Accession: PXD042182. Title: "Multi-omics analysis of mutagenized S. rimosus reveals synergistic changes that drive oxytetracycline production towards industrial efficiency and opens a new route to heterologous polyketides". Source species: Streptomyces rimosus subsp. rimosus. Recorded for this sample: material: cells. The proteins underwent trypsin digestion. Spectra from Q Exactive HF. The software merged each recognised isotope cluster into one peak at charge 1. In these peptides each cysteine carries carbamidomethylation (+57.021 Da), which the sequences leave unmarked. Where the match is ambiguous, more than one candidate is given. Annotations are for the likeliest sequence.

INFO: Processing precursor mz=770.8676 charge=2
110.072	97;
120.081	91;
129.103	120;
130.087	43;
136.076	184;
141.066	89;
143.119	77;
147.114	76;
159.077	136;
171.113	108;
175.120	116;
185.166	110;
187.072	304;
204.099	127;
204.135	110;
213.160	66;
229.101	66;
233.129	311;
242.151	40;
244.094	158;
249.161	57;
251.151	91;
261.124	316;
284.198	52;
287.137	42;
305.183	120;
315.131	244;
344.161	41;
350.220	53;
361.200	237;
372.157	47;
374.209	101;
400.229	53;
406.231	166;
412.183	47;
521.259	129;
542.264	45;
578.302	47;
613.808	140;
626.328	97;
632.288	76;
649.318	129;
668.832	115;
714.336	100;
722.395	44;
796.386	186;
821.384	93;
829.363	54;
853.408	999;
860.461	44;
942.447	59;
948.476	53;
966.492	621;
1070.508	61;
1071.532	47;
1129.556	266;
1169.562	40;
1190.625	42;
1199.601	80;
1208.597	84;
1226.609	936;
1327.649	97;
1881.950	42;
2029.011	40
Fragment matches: 853.41 = y8 | 1226.61 = y11 | 966.49 = y9 | 261.12 = int PY | 233.13 = int PY-28 | 187.07 = b2 | 1129.56 = y10 | 315.13 = b3 | 796.39 = y7 | 136.08 = imm. Y | 406.23 = y4 | 244.09 = int DQ | 613.81 = y11^2 | 159.08 = a2 | 521.26 = y5 | 649.32 = y6 | 305.18 = y3 | 129.10 = y1-18 | 668.83 = y12-18^2 | 204.14 = y2 | 171.11 = int LG | 374.21 = int PYL | 120.08 = imm. F | 1208.60 = y11-18 | 143.12 = int LG-28 | 147.11 = y1 | 632.29 = y6-17 | 948.48 = y9-18 | 412.18 = b4 | 578.30 = int PYLGF | 130.09 = y1-17 | 287.14 = a3
Likeliest peptide: ADQPYLGFQDTTGK, 0.99
PTMs: none
Calculated monoisotopic mass: 1539.7205 Da
Bonds covered: 12 of 13
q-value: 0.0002
Source protein: ABC transporter glutamine-binding protein GlnH (glnH3, A0ABY3Z228)
Residues: 72-85
Order not fixed by the main ion series: A1-D2